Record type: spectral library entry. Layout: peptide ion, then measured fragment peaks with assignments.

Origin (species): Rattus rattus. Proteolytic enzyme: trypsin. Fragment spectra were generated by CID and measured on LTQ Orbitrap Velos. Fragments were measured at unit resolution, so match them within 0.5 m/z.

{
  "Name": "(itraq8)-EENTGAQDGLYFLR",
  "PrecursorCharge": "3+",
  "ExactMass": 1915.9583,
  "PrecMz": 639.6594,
  "mass": [244.27,288.38,372.08,380.92,389.94,400.56,409.33,410.05,418.32,434.29,435.42,436.41,445.03,451.36,453.80,454.45,462.35,467.41,497.32,498.00,506.50,509.01,509.94,517.90,519.02,533.18,541.98,552.25,557.60,561.18,562.04,563.30,564.39,566.22,566.96,568.20,569.00,570.48,575.42,576.52,586.49,594.67,595.41,598.29,599.28,600.37,603.70,604.33,607.62,608.97,609.97,612.00,613.52,646.42,651.18,651.90,660.18,660.84,677.25,678.23,711.28,712.30,717.14,723.93,727.83,732.69,733.35,741.66,742.31,768.23,769.24,770.31,778.19,779.17,806.01,806.85,815.15,815.77,835.16,836.21,846.46,865.24,871.87,872.87,883.22,884.22,885.18,888.16,906.14,907.18,993.16,994.12,1011.18,1012.16,1034.12,1139.95,1206.50,1207.56,1319.71,1320.70],
  "h": [3,9,6,6,7,4,21,5,11,18,65,14,10,5,22,8,3,3,8,6,21,20,3,12,3,3,7,3,5,3,4,8,4,36,18,3,4,7,25,5,7,16,16,100,28,3,40,21,4,3,3,3,5,8,10,9,66,37,15,4,12,6,3,4,4,8,12,55,44,43,16,3,14,3,3,6,21,18,28,9,3,4,22,3,35,17,3,4,25,10,3,4,12,8,3,3,11,4,5,3],
  "label": ["","","","","","","","","","","y3","y3 M+1","","","","","","","y8-H2O 2+","","y8 2+","","","b7 2+","","","","","","","","b2","","b8-H2O 2+","","","","","b8 2+","","","b9-H2O 2+","","y4","y4 M+1","","b9 2+","","","","","","","","b10-H2O 2+","","b10 2+","","b3","b3 M+1","y5","y5 M+1","","","","b11-H2O 2+","","b11 2+","y13 2+","y6","y6 M+1","","b4","b4 M+1","","","b12 2+","","b5","b5 M+1","","","b13 2+","","y7","y7 M+1","","","b6","b6 M+1","","","y8","y8 M+1","","","b9","b9 M+1","",""]
}
Confidence in the match: very strong, 99%

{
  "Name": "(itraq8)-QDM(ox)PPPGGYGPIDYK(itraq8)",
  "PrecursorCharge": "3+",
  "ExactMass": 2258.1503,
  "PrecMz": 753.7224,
  "mass": [383.28,396.95,406.33,433.37,451.40,452.38,470.47,471.41,489.70,498.97,499.91,508.36,513.50,522.45,541.30,542.11,546.31,548.32,550.88,569.29,580.25,580.97,606.47,608.59,609.52,613.65,614.45,615.44,618.53,623.29,624.10,626.36,632.49,651.80,652.66,654.35,661.10,661.99,686.14,694.54,695.42,696.42,698.74,699.73,700.54,709.57,711.57,720.75,721.42,722.67,725.53,726.85,728.52,729.49,730.42,766.33,773.93,783.22,784.08,791.88,792.50,793.54,808.52,814.35,815.26,823.36,824.11,842.57,856.61,889.62,904.91,905.82,914.17,939.65,940.65,941.62,951.54,952.57,962.90,978.27,979.08,996.64,997.61,998.63,1019.26,1020.30,1021.22,1022.12,1043.55,1044.56,1100.56,1101.55,1159.63,1200.68,1263.58,1264.59,1265.63,1320.62,1321.62,1322.56],
  "h": [7,4,5,8,35,7,47,5,6,40,4,8,6,6,7,4,7,13,15,4,8,8,5,10,8,6,63,19,12,4,5,10,17,9,6,5,33,4,5,7,100,28,6,39,14,6,5,7,7,5,8,17,6,71,15,6,4,96,13,5,12,6,6,5,8,12,15,9,5,5,6,8,7,54,20,6,8,4,4,18,8,34,17,4,5,8,11,4,11,5,22,13,4,4,37,23,8,37,23,9],
  "label": ["","","","b1","y1","y1 M+1","y5 2+","","","y6 2+","","","","","","","","b2","b8 2+","","","","","","","","y2","y2 M+1","","","","","b9 2+","","","","b10 2+","","","","b3","b3 M+1","","","","","","","","","","","","y3","y3 M+1","","","y12 2+","","","b4","b4 M+1","","","","b13 2+","","y4","y13 2+","b5","","","y14 2+","y5","y5 M+1","","","","","","","y6","y6 M+1","","","","","","b7","b7 M+1","b8","b8 M+1","y7","","b9","b9 M+1","","b10","b10 M+1",""]
}
Confidence in the match: very strong, 99%

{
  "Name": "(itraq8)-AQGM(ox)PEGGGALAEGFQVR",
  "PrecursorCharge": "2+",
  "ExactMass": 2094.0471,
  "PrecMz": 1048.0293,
  "mass": [376.33,504.34,561.35,606.42,607.48,644.44,645.45,708.44,735.48,806.52,807.55,870.51,871.65,919.61,920.62,934.58,1007.43,1008.23,1016.34,1017.10,1104.67,1105.62,1112.58,1161.63,1162.65,1163.73,1225.71,1289.61,1290.62,1296.66,1360.75,1387.66,1388.71,1389.67,1425.70,1426.74,1470.69,1471.73,1489.73,1490.70,1527.77,1528.77,1529.78,1591.75,1592.69,1638.82,1639.88,1655.86,1656.78,1657.82,1703.82,1719.85,1720.95,1726.90,1727.87,1728.87,1791.02,1792.06,1793.07,1813.96,1858.16],
  "h": [6,5,4,8,2,7,2,4,3,3,1,3,1,2,1,3,6,4,100,21,2,1,1,7,4,1,1,1,2,1,1,15,12,4,3,2,2,2,2,1,4,3,1,2,1,2,2,2,3,1,1,1,1,7,6,3,4,3,1,1,1],
  "label": ["b1","b2","b3","y5","y5 M+1","","","b4","y6","y7","y7 M+1","","","y8","y8 M+1","b6","","","","","","","","y12","y12 M+1","","","","","","b12","y14","y14 M+1","","","","","","b13","b13 M+1","","","","","","","","","","","","","","","","","","","","",""]
}
Confidence in the match: very strong, 99%

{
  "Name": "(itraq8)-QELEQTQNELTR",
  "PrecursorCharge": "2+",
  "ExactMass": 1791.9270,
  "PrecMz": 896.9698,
  "mass": [322.32,344.21,389.33,405.27,432.31,433.34,434.30,518.31,534.32,545.30,561.37,562.32,563.32,615.46,632.40,633.42,647.44,675.48,676.43,703.03,742.47,743.48,760.47,761.57,776.54,787.47,804.52,805.55,816.86,821.61,843.60,844.59,861.52,862.54,864.90,866.42,932.57,933.58,971.58,972.56,973.58,989.57,990.58,991.55,1015.55,1033.65,1100.59,1101.56,1118.59,1119.58,1143.62,1161.66,1162.64,1213.69,1231.62,1232.63,1241.55,1275.69,1342.64,1343.64,1360.66,1361.67,1362.65,1404.66,1405.62,1452.69,1453.63,1454.67,1470.72,1471.69,1472.69,1473.70,1488.67,1489.66,1490.64,1517.74,1518.77,1570.61,1571.71,1572.65,1573.67,1574.70,1575.69,1619.76,1627.72,1628.75,1629.71,1630.68,1631.75,1632.81,1633.70,1636.76,1644.73,1646.72,1647.80,1648.73,1649.70,1650.73,1651.74,1652.78],
  "h": [5,5,14,6,5,63,8,9,15,5,5,61,11,5,23,7,12,42,9,8,6,12,22,5,8,6,65,15,5,5,9,5,54,19,5,6,29,7,12,29,6,73,31,6,9,10,14,9,71,30,7,14,8,5,72,38,6,10,22,19,74,51,7,17,8,5,9,7,22,77,34,7,100,71,14,9,7,6,5,15,6,27,17,6,5,9,7,10,10,7,7,5,5,10,9,14,8,13,10,6],
  "label": ["","","y3","a1","","b1","b1 M+1","y4","a2","b2-NH3","","b2","b2 M+1","y5-NH3","y5","y5 M+1","a3","b3","b3 M+1","","y6-H2O","y6-NH3","y6","y6 M+1","a4","b4-NH3","b4","b4 M+1","","","","","y7","y7 M+1","","","b5","b5 M+1","y8-H2O","y8-NH3","y8-NH3 M+1","y8","y8 M+1","","b6-H2O","b6","y9-H2O","","y9","y9 M+1","b7-H2O","b7","b7 M+1","y10-H2O","y10","y10 M+1","","b8","y11-H2O","y11-H2O M+1","y11","y11 M+1","","b9","b9 M+1","","","","","","","","","","","b10","b10 M+1","","","","","","","","","","","","","","","","","","","","","","",""]
}
Confidence in the match: very strong, 99%